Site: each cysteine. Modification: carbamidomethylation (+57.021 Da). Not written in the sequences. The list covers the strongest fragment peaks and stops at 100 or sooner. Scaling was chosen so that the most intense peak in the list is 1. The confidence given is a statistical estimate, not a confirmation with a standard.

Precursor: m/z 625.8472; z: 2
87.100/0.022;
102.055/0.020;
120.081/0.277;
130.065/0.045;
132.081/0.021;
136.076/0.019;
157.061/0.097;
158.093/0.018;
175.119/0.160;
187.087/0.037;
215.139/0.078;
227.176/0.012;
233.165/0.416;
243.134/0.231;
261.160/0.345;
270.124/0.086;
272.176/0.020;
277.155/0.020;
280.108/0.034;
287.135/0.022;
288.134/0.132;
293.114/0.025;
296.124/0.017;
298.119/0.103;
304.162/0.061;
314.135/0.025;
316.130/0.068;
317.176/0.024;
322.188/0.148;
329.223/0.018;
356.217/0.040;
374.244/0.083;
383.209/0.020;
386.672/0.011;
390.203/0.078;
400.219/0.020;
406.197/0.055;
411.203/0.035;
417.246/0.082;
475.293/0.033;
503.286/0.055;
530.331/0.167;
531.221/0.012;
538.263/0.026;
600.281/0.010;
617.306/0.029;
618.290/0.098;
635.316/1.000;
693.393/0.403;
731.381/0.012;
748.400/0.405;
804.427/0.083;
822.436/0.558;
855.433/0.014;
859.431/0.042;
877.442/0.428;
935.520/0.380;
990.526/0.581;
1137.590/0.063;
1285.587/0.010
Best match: LFLEIPSEFR
Conf.: fairly high, 90%
Modifications: none
Elemental formula: C60H91N13O16
Monoisotopic mass: 1249.6707 Da
Precursor mass error: +7.3 ppm
Share of listed intensity explained: 63%
Bonds covered: 8 of 9
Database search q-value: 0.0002
Measured neutral mass: 1249.680 Da
Identified fragments:
imm E: 102.06
imm F: 120.08
y1-NH3: 158.09
y1: 175.12
int(LE-CO): 215.14
a2: 233.17
int(LE): 243.13
b2: 261.16
int(PSE-H2O): 296.12
int(PSE): 314.14
y2: 322.19
int(LEI): 356.22
b3: 374.24
int(FLE): 390.20
a4: 475.29
b4: 503.29
y4: 538.26
y5-H2O: 617.31
y5-NH3: 618.29
y5: 635.32
y6: 748.40
y7-H2O: 859.43
y7: 877.44
y8: 990.53
y9: 1137.59

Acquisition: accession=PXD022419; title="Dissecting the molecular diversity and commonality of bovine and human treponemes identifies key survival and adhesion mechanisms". Conditions of this sample: organism: Treponema phagedenis; material: cell pellet. Peptides were generated by digestion with trypsin. Tandem mass spectra were obtained on Q Exactive.